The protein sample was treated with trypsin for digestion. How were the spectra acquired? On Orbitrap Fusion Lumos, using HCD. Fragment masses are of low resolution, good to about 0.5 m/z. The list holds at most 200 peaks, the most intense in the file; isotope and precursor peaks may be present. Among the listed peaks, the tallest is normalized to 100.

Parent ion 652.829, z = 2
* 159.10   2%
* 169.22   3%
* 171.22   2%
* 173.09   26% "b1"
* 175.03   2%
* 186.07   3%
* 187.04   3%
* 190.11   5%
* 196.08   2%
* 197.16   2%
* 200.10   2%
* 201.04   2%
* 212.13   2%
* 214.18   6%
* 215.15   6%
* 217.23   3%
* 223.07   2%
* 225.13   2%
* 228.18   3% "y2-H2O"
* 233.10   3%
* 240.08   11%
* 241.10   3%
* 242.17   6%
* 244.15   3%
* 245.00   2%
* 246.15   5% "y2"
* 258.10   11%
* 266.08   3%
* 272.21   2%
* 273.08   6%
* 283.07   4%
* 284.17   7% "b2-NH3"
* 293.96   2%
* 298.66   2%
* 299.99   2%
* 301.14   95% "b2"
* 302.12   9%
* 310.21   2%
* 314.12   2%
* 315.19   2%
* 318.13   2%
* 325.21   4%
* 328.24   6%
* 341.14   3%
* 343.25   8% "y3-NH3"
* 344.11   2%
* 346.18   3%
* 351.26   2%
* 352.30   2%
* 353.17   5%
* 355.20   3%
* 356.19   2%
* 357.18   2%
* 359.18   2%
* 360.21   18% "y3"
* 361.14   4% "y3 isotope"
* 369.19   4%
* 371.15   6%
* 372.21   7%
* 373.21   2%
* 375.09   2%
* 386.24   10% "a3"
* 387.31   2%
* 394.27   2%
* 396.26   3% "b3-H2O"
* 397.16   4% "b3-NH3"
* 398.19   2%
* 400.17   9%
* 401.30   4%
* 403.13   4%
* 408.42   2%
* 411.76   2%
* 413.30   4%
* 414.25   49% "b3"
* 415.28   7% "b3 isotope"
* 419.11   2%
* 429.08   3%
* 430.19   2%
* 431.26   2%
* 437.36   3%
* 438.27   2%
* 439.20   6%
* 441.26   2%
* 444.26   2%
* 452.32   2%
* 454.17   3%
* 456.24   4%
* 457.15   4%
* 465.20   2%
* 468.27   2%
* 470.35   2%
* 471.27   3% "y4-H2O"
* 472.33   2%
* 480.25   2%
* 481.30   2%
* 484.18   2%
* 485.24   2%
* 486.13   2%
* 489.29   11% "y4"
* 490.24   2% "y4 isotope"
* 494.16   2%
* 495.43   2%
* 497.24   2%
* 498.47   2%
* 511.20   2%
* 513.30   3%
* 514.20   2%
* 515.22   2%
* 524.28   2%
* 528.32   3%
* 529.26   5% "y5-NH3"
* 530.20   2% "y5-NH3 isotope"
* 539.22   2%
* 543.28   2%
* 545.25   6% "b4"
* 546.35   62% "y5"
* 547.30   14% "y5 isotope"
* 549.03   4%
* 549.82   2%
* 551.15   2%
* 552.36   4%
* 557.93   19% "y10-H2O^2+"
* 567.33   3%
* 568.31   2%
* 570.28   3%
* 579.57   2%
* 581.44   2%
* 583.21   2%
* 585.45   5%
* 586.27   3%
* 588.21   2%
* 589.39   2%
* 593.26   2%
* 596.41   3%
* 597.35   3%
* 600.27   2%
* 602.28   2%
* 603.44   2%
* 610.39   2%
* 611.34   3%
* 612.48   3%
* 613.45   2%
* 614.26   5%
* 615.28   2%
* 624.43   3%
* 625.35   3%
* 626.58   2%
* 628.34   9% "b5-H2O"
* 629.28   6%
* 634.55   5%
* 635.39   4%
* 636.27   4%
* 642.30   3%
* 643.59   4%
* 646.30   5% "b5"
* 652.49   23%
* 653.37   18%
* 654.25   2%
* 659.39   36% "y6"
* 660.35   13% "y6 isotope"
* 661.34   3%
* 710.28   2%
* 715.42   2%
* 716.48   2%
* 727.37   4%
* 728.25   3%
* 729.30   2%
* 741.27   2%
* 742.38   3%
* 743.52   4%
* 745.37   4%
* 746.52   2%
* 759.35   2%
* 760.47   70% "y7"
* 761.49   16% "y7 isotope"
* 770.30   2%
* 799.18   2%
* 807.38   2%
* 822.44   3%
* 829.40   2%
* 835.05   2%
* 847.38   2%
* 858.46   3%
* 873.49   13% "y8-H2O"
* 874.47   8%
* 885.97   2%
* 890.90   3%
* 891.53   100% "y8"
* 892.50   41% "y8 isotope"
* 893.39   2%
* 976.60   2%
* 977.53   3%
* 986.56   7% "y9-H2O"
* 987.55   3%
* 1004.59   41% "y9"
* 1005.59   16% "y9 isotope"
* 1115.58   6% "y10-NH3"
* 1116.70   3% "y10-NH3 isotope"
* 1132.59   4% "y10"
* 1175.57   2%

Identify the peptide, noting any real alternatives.
(+43.01)-EQIMTIGENVK
P(correct): 90%